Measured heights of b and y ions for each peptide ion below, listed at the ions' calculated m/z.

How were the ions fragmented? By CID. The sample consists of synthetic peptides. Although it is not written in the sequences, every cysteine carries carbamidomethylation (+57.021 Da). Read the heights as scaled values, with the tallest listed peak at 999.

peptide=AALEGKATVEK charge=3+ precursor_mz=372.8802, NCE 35
143.0815/68 b2
147.1128/7 y1
188.1155/1 y3^2
238.6394/2 y4^2
256.1656/17 b3
274.1579/2 y5^2
276.1554/3 y2
285.6659/4 b6^2
321.1845/3 b7^2
338.2054/2 y6^2
366.7162/67 y7^2
371.7083/1 b8^2
375.2238/1 y3
385.2082/16 b4
421.2425/3 b9^2
431.2375/100 y8^2
442.2296/1 b5
476.2715/8 y4
485.7638/7 b10^2
487.7795/999 y9^2
523.2980/118 y10^2
547.3086/13 y5
570.3246/3 b6
641.3617/2 b7
675.4036/1 y6
732.4250/5 y7
742.4094/1 b8
841.4778/1 b9
861.4677/1 y8

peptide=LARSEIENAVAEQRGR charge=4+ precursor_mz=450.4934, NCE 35
130.0854/1 y3^3
171.1184/4 b3^2
175.1190/2 y1
185.1284/7 b2
194.6244/1 y3^2
232.1404/3 y2
239.4648/1 y6^3
258.6537/85 y4^2
272.4876/10 y7^3
279.1557/23 b5^2
296.1666/7 y8^3
323.1750/60 y5^2
335.6978/66 b6^2
341.2296/12 b3
358.6935/420 y6^2
377.1951/54 y10^3
388.2415/1 y3
400.2191/247 b7^2
408.2278/686 y7^2
414.8898/42 y11^3
428.2616/9 b4
443.7463/124 y8^2
457.2405/36 b8^2
457.9040/22 y12^3
486.9147/4 y13^3
492.7591/214 b9^2
500.7678/999 y9^2
516.3001/6 y4
538.9484/94 y14^3
542.2849/21 b15^3
542.2933/21 b10^2
557.3042/550 b5
562.6274/111 y15^3
565.2891/385 y10^2
577.8118/8 b11^2
621.8311/25 y11^2
642.3331/12 b12^2
645.3427/1 y5
670.3882/114 b6
686.3524/74 y12^2
706.3624/1 b13^2
716.3798/1 y6
784.4130/3 b14^2
799.4308/49 b7
815.4482/1 y7
843.4375/1 y15^2
913.4738/5 b8
984.5109/7 b9
1000.5283/1 y9
1083.5793/1 b10

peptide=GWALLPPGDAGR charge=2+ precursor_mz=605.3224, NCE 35
175.1190/1 y1
232.1404/2 y2
244.1080/13 b2
303.1775/4 y3
315.1452/33 b3
335.1694/12 y7^2
391.7114/3 y8^2
418.2045/1 y4
428.2292/79 b4
448.2534/1 y9^2
475.2259/6 y5
483.7720/13 y10^2
541.3133/750 b5
572.2787/11 y6
576.8116/4 y11^2
638.3661/9 b6
669.3315/999 y7
735.4188/1 b7
782.4155/93 y8
792.4403/1 b8
895.4996/29 y9
907.4672/4 b9
966.5367/13 y10
978.5043/4 b10
1035.5258/1 b11